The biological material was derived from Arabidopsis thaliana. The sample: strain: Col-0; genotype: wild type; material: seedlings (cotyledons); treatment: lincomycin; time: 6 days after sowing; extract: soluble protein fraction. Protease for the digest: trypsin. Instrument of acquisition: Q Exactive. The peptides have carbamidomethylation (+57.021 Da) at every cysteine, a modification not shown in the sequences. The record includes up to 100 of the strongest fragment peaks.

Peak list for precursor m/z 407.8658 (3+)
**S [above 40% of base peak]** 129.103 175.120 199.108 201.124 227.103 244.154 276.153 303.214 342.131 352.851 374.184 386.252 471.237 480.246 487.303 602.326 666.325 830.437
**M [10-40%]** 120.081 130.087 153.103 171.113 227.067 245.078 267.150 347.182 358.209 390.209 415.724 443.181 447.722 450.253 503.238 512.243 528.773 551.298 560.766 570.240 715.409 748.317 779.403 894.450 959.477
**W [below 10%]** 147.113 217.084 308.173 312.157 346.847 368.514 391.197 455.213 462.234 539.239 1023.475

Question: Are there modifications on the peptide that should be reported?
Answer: Affirmative: oxidation on M8.

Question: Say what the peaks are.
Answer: [(175.120, "y1+ +R"), (303.214, "y2+ +K"), (450.253, "y3+ +M(+15.99)"), (551.298, "y4+ +T"), (276.153, "y4++"), (666.325, "y5+ +D"), (779.403, "y6+ +L"), (390.209, "y6++"), (447.722, "y7++ +D"), (1023.475, "y8+ +E"), (512.243, "y8++"), (560.766, "y9++ +P"), (374.184, "y9+++"), (199.108, "b2+ +TP"), (443.181, "b4+ +ED"), (386.252, "y3-CH4SO+"), (487.303, "y4-CH4SO+"), (244.154, "y4-CH4SO++"), (267.150, "y4-H2O++"), (602.326, "y5-CH4SO+"), (715.409, "y6-CH4SO+"), (358.209, "y6-CH4SO++"), (830.437, "y7-CH4SO+"), (415.724, "y7-CH4SO++"), (959.477, "y8-CH4SO+"), (480.246, "y8-CH4SO++"), (503.238, "y8-H2O++"), (528.773, "y9-CH4SO++"), (171.113, "a2+"), (342.131, "internal-PED"), (455.213, "internal-PEDL"), (570.240, "internal-PEDLD")]

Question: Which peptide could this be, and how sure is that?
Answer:
#1 TPEDLDTM(+15.99)KR [near certain, 99%]